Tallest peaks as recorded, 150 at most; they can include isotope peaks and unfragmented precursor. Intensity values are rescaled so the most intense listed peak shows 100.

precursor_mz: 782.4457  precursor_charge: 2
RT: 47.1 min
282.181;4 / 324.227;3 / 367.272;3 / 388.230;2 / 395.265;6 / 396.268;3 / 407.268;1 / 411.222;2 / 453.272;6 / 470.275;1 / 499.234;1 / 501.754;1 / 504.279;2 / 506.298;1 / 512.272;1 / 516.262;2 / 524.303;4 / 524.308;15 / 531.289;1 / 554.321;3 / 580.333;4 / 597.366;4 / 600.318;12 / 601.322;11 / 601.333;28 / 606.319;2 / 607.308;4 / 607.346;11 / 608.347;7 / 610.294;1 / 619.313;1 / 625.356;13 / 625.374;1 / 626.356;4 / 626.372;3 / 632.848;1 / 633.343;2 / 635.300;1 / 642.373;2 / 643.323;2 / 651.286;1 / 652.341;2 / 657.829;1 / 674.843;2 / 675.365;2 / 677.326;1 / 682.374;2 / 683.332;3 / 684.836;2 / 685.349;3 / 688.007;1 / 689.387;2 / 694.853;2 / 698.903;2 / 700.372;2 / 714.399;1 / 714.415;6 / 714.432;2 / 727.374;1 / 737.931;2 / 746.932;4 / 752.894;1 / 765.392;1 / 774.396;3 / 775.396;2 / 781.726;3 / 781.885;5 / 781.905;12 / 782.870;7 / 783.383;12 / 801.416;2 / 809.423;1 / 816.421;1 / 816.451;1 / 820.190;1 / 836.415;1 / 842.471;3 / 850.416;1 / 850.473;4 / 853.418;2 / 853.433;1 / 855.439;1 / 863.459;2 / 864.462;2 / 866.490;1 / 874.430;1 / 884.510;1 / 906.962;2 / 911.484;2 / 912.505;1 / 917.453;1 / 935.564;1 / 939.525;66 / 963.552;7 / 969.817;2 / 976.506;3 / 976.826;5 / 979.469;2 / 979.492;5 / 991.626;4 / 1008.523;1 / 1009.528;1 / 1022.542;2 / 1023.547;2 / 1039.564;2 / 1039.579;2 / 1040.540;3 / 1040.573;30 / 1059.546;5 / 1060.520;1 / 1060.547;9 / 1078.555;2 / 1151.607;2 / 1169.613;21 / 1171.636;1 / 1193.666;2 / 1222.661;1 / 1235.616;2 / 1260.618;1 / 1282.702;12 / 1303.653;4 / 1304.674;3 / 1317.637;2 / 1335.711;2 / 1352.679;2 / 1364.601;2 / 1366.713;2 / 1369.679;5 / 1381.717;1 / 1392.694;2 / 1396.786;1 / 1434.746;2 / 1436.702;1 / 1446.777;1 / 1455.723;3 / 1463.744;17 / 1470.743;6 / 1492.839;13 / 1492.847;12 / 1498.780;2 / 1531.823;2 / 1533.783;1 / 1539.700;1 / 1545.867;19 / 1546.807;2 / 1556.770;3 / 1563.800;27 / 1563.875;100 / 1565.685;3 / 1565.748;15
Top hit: APILETPQIPSLER (99%)
PTMs: none
Calculated monoisotopic mass: 1562.8668 Da
Precursor mass error: +6.4 ppm
Bonds covered: 9 of 13
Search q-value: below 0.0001
Observed mass: 1562.877 Da
Ion assignments:
1563.88,prec
939.53,y8
1040.57,y9
601.33,y5
1169.61,y10
524.31,b5
625.36,b6
1492.84,y13
1282.70,y11
607.35,b6-H2O
963.55,b9
608.35,b6-H2O isotope
714.42,y6
453.27,int. PILE
395.27,b4
282.18,b3
626.36,b6 isotope
850.47,b8
367.27,a4
842.47,y7
554.32,int. PILET
396.27,b4 isotope
324.23,int. PIL
689.39,y12-H2O 2+
633.34,y11-NH3 2+
1151.61,y10-H2O
504.28,y4
506.30,b5-H2O
512.27,y9-NH3 2+
632.85,y11-H2O 2+
Probably mixed in: SLPETKPYHFNIIDTPGHVDFTVEVNR [z=4] - y3 388.23, y7 864.46, y8 979.49, y9 1078.56, y12 1369.68, y13 1470.74

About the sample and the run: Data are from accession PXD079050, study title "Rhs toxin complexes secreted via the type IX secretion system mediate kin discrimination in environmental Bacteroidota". Sample origin: Chryseobacterium nematophagum. Sample conditions: material: culture supernatant (secreted proteins); time: overnight culture; extract: TCA precipitation. Cleavage enzyme: trypsin. Mass spectrometer used: timsTOF HT.